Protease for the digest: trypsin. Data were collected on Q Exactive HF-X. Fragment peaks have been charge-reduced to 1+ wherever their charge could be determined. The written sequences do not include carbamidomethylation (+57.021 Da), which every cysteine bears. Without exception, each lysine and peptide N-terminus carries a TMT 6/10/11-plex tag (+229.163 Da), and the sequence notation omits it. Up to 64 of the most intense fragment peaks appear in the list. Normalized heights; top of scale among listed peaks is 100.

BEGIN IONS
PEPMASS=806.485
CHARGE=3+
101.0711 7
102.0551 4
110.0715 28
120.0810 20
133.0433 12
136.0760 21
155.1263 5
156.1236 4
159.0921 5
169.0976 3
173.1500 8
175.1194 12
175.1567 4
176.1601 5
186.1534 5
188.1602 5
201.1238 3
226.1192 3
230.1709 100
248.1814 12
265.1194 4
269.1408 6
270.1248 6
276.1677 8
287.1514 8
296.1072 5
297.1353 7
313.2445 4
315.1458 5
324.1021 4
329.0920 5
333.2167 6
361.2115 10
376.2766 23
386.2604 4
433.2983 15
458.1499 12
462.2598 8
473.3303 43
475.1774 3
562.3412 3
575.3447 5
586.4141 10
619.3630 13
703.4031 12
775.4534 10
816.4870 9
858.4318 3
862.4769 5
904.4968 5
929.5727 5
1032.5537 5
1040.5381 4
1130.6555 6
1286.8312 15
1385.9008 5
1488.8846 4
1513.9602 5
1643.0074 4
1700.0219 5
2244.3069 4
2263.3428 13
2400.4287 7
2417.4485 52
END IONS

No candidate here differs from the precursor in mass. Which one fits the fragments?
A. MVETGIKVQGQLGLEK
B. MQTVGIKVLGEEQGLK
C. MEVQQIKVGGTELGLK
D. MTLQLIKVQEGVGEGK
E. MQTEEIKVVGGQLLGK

MTLQLIKVQEGVGEGK, option D.

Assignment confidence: almost certain
Peak identities: 101.0711 immonium Q, 102.0551 immonium E, 230.1709 whole tag, 333.2167 a1, 361.2115 b1, 376.2766 y1, 433.2983 y2, 462.2598 b2, 562.3412 y3, 575.3447 b3, 619.3630 y4, 703.4031 b4, 775.4534 y6, 816.4870 b5, 904.4968 y7, 929.5727 b6, 1032.5537 y8, 1286.8312 b7, 1385.9008 b8, 1488.8846 y10, 1513.9602 b9, 1643.0074 b10, 1700.0219 b11, 2417.4485 precursor